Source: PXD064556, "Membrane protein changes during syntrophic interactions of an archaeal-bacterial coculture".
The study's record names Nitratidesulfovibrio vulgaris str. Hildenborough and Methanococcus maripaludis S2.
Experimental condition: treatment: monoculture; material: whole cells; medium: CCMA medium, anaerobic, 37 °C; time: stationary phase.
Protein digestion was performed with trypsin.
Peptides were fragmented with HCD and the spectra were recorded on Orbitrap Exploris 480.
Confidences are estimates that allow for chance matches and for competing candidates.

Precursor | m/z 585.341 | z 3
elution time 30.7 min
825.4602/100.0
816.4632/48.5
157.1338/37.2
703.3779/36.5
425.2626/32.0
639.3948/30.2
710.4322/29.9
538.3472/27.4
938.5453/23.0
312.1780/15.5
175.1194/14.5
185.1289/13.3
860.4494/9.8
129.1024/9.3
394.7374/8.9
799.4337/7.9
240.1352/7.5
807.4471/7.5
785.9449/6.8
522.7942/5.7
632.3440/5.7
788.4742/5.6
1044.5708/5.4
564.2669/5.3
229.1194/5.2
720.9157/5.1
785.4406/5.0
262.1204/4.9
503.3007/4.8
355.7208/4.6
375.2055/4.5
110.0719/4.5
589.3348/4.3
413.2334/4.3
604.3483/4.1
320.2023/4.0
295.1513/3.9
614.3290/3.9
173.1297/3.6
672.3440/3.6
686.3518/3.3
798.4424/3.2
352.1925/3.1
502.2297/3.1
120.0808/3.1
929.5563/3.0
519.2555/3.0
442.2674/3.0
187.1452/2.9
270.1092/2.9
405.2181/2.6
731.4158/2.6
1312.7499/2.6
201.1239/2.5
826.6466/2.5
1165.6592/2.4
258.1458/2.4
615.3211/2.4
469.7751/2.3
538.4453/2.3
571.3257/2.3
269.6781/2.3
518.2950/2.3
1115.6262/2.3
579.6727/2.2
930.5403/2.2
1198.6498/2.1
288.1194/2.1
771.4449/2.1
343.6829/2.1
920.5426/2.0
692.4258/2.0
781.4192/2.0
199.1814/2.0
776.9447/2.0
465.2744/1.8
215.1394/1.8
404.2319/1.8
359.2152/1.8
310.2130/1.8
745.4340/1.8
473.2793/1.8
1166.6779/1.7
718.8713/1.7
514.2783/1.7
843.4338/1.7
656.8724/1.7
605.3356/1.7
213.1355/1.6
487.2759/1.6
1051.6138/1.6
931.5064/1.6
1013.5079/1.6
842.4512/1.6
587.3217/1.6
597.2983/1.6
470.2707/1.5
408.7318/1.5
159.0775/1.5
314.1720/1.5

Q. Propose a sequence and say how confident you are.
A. AIEKFNIIDATLIHR, confident

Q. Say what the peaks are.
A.
mz,ion
175.1194,y1
312.1780,y2
425.2626,y3
213.1355,y3^2+
538.3472,y4
269.6781,y4^2+
639.3948,y5
320.2023,y5^2+
710.4322,y6
355.7208,y6^2+
825.4602,y7
413.2334,y7^2+
938.5453,y8
469.7751,y8^2+
1165.6592,y10
1312.7499,y11
656.8724,y11^2+
720.9157,y12^2+
785.4406,y13^2+
185.1289,b2
314.1720,b3
442.2674,b4
589.3348,b5
703.3779,b6
352.1925,b6^2+
816.4632,b7
408.7318,b7^2+
929.5563,b8
465.2744,b8^2+
1044.5708,b9
522.7942,b9^2+
295.1513,y2-NH3
692.4258,y6-H2O
807.4471,y7-H2O
404.2319,y7-H2O^2+
920.5426,y8-H2O
571.3257,b5-H2O
686.3518,b6-NH3
343.6829,b6-NH3^2+
799.4337,b7-NH3
514.2783,b9-NH3^2+
1198.6498,b11-H2O
157.1338,a2
187.1452,int TL-CO
201.1239,int ID-CO
215.1394,int TL
229.1194,int ID
240.1352,int EK-H2O
258.1458,int EK
262.1204,int FN
270.1092,int DAT-H2O
288.1194,int DAT
375.2055,int FNI
503.3007,int KFNI
518.2950,int IEKF
519.2555,int EKFN
110.0719,Imm-H
120.0808,Imm-F
785.9449,y13^2+ isotope

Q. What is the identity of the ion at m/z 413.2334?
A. The ion y7^2+ accounts for m/z 413.2334: the last 7 residues (DATLIHR), charge 2+.

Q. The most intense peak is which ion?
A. Peak at m/z 825.4602, assigned y7: the last 7 residues (DATLIHR), charge 1+.

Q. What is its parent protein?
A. Molybdopterin biosynthesis MoaE (moaE, Q6LXW1, Methanococcus maripaludis), residues 71 to 85.

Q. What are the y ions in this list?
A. y1, y2, y3, y4, y5, y6, y7, y8, y10, y11, y12 and y13.